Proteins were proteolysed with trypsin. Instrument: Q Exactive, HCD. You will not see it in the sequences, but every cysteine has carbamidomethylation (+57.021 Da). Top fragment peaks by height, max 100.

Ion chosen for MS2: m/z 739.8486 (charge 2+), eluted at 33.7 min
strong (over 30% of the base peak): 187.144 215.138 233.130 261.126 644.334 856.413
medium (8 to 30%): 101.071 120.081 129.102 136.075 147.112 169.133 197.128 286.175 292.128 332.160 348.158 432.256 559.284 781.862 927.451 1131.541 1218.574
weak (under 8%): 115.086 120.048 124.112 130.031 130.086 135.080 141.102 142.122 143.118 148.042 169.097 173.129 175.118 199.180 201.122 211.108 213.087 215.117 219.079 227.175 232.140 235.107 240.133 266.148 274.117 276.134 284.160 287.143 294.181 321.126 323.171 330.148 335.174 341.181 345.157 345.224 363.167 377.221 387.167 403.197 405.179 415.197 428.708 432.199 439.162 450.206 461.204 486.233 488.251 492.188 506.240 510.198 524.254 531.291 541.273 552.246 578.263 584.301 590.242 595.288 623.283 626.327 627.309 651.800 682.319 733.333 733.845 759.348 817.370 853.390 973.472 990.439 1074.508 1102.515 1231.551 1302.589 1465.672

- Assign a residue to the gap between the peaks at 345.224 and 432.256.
  Difference 87.032, in line with serine (S) (residue mass 87.032).

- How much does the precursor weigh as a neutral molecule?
  1477.683 Da; that is (m/z − 1.00728) times 2.

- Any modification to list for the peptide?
  Yes, record oxidation on M1.

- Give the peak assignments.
    175.118 y1 +R
  232.140 y2 +G
  345.224 y3 +L
  432.256 y4 +S
  644.334 y6 +PD
  856.413 y8 +PD
  428.708 y8++
  927.451 y9 +A
  1074.508 y10 +F
  1131.541 y11 +G
  1218.574 y12 +S
  261.126 b2 +M(ox)L
  348.158 b3 +S
  405.179 b4 +G
  552.246 b5 +F
  623.283 b6 +A
  626.327 y6-H2O
  627.309 y6-NH3
  197.128 b2-CH4SO
  284.160 b3-CH4SO
  330.148 b3-H2O
  341.181 b4-CH4SO
  387.167 b4-H2O
  488.251 b5-CH4SO
  559.284 b6-CH4SO
  120.048 a1
  233.130 a2
  524.254 a5
  595.288 a6
  141.102 int AP-CO
  169.097 int AP
  173.129 int LS-CO
  201.122 int LS
  213.087 int PD
  274.117 int SGF-H2O
  276.134 int GFA
  292.128 int SGF
  363.167 int SGFA
  120.081 imm F

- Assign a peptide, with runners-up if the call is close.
  M(ox)LSGFAPDPDSLGR, almost certain, 99%

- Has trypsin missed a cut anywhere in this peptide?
  Missed sites: 0.

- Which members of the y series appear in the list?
  y1, y2, y3, y4, y6, y8, y9, y10, y11 and y12.